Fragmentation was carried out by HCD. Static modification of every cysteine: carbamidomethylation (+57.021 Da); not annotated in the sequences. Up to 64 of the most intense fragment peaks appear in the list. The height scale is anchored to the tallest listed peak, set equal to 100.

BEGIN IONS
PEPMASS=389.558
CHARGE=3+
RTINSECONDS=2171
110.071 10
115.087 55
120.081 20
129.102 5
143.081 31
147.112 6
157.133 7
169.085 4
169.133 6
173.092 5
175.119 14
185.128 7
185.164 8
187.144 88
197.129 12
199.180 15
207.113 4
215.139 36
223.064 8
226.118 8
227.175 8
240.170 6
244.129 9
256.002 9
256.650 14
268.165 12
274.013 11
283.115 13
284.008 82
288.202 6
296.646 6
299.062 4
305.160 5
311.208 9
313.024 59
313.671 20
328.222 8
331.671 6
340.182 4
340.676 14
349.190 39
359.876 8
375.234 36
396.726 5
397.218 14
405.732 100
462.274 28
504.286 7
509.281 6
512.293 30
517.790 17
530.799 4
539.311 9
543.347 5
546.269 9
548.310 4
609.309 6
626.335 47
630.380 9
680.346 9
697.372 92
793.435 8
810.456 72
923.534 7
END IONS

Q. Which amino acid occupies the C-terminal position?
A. Arginine, written R.

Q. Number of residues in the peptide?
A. 11 residues in total.

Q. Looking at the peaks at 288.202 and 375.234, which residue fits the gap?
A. The match is serine (S): gap 87.032, residue mass 87.032.

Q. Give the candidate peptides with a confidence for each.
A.
* AATLLANHSLR (prob. 99%)

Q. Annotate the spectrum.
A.
mz,ion
110.07,H immonium
115.09,a2
143.08,b2
157.13,LA-CO internal
173.09,AT internal
175.12,y1
185.13,LA internal
187.14,TL-CO internal
197.13,TL-H2O internal
199.18,LL-CO internal
215.14,TL internal
226.12,b3-H2O
227.18,LL internal
244.13,b3
256.65,y4++
288.20,y2
305.16,y5-NH3++
313.67,y5++
328.22,TLL internal
340.18,y6-H2O++
340.68,y6-NH3++
349.19,y6++
375.23,y3
397.22,y7-NH3++
405.73,y7++
462.27,y8++
504.29,y9-NH3++
512.29,y4
539.31,y10-H2O++
548.31,y10++
609.31,y5-NH3
626.34,y5
680.35,y6-NH3
697.37,y6
793.44,y7-NH3
810.46,y7
923.53,y8